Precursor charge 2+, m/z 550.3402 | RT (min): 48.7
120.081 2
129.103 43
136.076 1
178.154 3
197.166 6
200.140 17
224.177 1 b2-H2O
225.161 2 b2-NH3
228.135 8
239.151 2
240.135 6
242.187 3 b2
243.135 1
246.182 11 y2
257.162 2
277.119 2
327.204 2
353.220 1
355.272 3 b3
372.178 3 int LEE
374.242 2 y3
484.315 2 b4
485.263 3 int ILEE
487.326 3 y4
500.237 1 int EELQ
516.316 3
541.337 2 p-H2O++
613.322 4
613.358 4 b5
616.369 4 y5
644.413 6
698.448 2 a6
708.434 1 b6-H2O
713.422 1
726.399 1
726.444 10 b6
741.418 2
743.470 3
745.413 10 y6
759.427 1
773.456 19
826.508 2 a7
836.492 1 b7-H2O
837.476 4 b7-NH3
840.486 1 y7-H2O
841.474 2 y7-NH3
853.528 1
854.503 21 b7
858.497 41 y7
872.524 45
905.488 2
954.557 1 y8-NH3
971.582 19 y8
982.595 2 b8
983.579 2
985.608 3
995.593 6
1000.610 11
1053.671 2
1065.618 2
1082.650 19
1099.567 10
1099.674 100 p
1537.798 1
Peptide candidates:
- KILEELQKV: almost certain
Modified residues: none; Elemental formula: C50H90N12O15; Monoisotopic mass: 1098.6649 Da; Matched intensity: 52%; Backbone bonds with an ion: 8 of 8; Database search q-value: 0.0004; Protein: Ankyrin repeat domain-containing protein 17 (ANKRD17, O75179); Species: Homo sapiens; Observed mass: 1098.666 Da; Order taken from the database: none
Likely also present: NIVERLKEV, charge 2, m/z 550.33; its peaks: b2 228.135, b3 327.204, y5 644.413, y6 773.456, b7 853.528, y7 872.524, y8 985.608

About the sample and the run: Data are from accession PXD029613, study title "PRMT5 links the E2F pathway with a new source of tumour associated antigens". The specimen is from Homo sapiens. Sample details: strain: HCT116; material: colon cancer cells. Keep in mind that nobody digested this sample with a protease before measuring it. Instrument of acquisition: Orbitrap Fusion Lumos.